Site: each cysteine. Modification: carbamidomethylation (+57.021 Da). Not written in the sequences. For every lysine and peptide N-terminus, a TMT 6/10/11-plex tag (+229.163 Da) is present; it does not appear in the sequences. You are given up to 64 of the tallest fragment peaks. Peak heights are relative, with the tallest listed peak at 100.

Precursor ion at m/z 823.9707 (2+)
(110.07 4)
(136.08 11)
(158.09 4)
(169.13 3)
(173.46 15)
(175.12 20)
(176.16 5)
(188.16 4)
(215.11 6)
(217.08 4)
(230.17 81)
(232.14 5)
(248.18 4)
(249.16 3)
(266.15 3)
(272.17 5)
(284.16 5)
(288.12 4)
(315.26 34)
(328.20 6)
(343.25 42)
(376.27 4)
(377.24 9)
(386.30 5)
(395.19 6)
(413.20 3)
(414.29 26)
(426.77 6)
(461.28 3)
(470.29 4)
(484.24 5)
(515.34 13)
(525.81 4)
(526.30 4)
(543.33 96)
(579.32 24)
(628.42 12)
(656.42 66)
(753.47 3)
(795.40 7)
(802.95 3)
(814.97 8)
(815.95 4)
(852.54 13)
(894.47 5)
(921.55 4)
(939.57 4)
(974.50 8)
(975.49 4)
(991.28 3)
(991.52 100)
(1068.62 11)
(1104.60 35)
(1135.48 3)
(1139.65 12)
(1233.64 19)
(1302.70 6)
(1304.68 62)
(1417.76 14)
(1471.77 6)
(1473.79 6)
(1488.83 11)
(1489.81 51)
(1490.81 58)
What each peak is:
Imm-Y 136.08
y1-NH3 158.09
y1 175.12
y2-NH3 215.11
internal SE 217.08
intact tag 230.17
y2 232.14
internal PVS-H2O 266.15
internal PVS 284.16
internal SEA 288.12
a1 315.26
y3-NH3 328.20
b1 343.25
a2 386.30
internal PVSE 413.20
b2 414.29
internal PVSEA 484.24
a3 515.34
b3 543.33
y5 579.32
a4 628.42
b4 656.42
b5 753.47
y7 795.40
parent-H2O++ 814.97
b6 852.54
y8 894.47
b7-H2O 921.55
b7 939.57
y9-NH3 974.50
y9 991.52
b8 1068.62
y10 1104.60
b9 1139.65
y11 1233.64
b10 1302.70
y12 1304.68
Possible peptides:
1. IAQ[+0.9840]IPVSEAYLGR (almost certain)
PTMs: deamidation on Q3; Theoretical neutral mass: 1645.9242 Da; Error: +1.6 ppm; Share of listed intensity explained: 76%; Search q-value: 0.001; From protein: ATP synthase subunit alpha, chloroplastic (atpA, P56757); Protein positions: 95-107; Measured neutral mass: 1645.927 Da; Residues the ladder does not order: none

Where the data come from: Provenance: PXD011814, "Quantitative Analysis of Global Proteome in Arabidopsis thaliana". The sample analysed here came from Arabidopsis thaliana. Experimental condition: material: seedling. Enzyme: trypsin. MS/MS on Q Exactive, fragmentation by HCD.